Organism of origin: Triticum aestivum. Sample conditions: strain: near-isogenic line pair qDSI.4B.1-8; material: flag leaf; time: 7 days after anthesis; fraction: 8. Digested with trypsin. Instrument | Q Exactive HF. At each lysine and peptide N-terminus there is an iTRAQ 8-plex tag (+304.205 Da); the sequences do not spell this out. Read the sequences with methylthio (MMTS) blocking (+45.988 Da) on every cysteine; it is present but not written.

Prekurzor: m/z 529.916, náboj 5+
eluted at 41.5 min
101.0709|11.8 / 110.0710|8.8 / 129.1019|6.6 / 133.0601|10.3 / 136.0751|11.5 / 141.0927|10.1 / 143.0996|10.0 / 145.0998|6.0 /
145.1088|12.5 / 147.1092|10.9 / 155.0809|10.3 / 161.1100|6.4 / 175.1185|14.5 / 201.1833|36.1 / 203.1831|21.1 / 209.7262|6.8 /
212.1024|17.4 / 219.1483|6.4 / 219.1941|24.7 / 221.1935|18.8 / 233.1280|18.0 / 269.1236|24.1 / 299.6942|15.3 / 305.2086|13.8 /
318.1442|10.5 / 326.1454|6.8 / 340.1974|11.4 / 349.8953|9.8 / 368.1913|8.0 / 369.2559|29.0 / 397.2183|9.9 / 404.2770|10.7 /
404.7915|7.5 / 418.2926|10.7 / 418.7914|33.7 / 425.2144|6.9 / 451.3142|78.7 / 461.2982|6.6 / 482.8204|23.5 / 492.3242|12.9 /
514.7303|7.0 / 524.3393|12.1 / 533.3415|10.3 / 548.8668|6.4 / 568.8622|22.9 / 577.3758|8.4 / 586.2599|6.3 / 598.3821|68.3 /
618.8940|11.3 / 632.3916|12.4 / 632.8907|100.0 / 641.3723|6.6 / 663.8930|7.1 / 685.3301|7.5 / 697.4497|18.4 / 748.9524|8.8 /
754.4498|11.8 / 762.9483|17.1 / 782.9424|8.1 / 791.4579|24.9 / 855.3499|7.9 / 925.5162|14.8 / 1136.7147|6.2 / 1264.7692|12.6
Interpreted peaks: 451.3142 [y_1 +K] | 598.3821 [y_2 +F] | 299.6942 [y_2 2+] | 697.4497 [y_3 +V] | 369.2559 [b_1 2+ +K] | 418.7914 [b_2 2+ +V] | 482.8204 [b_3 2+ +Q] | 533.3415 [b_4 2+ +T] | 1136.7147 [b_5 +A] | 568.8622 [b_5 2+] | 1264.7692 [b_6 +Q] | 632.8907 [b_6 2+] | 762.9483 [b_8 2+ +PY] | 791.4579 [b_9 2+ +G] | 925.5162 [b_13 2+] | 524.3393 [b_4-H2O 2+] | 782.9424 [b_9-NH3 2+] | 155.0809 [int(GP)] | 212.1024 [int(GPG)] | 269.1236 [int(GPGG)] | 318.1442 [int(PYG)] | 368.1913 [int(PGGGV)] | 101.0709 [imm(Q)] | 136.0751 [imm(Y)] | 305.2086 [whole tag]
Candidate: KVQTAQPYGPGGGVVFK
Conf.: 99%
Next best: none
Modifications: only the fixed ones; Chemical formula: C101[13C]21H197N30[15N]3O31; Monoisotopic mass: 2644.5469 Da; Cleavages seen: 12 of 16; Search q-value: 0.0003; Order taken from the database: P7-Y8, P10-G13